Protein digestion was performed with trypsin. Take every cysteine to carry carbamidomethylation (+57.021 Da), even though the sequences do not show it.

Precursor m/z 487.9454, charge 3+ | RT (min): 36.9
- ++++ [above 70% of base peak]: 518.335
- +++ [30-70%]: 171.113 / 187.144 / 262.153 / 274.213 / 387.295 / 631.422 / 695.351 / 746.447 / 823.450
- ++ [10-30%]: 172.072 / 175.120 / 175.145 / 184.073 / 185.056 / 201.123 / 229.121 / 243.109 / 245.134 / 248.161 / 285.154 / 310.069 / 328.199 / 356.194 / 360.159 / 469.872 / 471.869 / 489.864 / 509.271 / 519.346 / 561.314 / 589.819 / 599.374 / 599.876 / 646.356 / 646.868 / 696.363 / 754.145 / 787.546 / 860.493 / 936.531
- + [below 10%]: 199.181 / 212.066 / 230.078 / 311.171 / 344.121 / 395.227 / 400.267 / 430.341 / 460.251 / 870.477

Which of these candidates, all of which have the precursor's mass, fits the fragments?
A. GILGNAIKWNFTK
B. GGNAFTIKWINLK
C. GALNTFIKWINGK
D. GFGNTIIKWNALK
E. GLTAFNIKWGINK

Answer: A

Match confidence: 0.99
Interpreted peaks: 171.11: b2, 243.11: internal GNA, 248.16: y2, 285.15: internal LGN, 356.19: internal LGNA, 395.23: y3, 460.25: y7-NH3++, 509.27: y4, 561.31: y9++, 589.82: y10++, 646.36: y11++, 695.35: y5, 823.45: y6, 936.53: y7